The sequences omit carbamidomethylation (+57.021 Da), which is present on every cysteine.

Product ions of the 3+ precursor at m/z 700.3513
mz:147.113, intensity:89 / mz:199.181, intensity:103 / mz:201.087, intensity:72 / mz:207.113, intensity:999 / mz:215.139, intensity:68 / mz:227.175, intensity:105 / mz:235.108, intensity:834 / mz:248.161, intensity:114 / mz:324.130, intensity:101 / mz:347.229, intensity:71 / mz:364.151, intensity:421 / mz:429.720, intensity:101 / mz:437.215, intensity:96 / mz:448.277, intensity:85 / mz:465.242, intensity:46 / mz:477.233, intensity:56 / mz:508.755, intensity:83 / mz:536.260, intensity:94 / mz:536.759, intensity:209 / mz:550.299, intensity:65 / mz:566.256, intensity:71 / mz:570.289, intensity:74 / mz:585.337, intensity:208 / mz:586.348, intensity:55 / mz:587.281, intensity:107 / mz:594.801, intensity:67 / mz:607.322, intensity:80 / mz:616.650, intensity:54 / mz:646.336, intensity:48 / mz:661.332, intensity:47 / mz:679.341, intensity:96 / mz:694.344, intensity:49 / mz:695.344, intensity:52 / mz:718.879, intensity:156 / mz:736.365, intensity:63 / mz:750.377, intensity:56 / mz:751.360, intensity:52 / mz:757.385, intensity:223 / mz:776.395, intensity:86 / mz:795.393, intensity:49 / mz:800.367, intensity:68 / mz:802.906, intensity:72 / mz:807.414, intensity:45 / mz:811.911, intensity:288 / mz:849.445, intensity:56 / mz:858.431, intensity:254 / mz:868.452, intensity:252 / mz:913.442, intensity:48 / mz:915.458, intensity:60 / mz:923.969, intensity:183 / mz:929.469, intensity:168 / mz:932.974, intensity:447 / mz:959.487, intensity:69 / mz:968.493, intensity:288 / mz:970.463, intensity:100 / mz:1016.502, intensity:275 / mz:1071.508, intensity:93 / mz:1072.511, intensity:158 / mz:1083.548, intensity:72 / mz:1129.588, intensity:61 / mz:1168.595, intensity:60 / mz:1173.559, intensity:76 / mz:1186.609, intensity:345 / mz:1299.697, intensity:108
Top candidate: YAEIADHLGLSATGDHTVTK
Confidence in the match: confident
Alternatives: -
Chemical formula: C91H143N25O32 | Precursor error: -0.5 ppm | Share of listed intensity explained: 77% | Bond coverage: 18 of 19 | Protein: Aldehyde-alcohol dehydrogenase (adhE, A0A6L9JRQ6) | Residues the ladder does not order: G14-D15
Peak identities: 147.113: y1, 201.087: int(AE), 207.113: a2, 235.108: b2, 248.161: y2, 324.130: int(ADH), 347.229: y3, 364.151: b3, 429.720: y8^2+, 437.215: int(IADH), 448.277: y4, 465.242: y9^2+, 477.233: b4, 508.755: y10^2+, 585.337: y5, 586.348: y5 isotope, 694.344: prec-18^3+, 718.879: y14^2+, 757.385: y7, 776.395: y15^2+, 802.906: y16-18^2+, 811.911: y16^2+, 858.431: y8, 868.452: y17^2+, 913.442: b8, 923.969: y18-18^2+, 929.469: y9, 932.974: y18^2+, 959.487: y19-18^2+, 968.493: y19^2+, 970.463: b9, 1016.502: y10, 1083.548: b10, 1129.588: y11, 1168.595: y12-18, 1186.609: y12, 1299.697: y13

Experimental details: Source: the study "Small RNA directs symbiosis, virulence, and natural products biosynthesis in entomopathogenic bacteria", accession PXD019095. Organism(s): Photorhabdus laumondii. The enzyme used for digestion was trypsin. Data acquired on Q Exactive.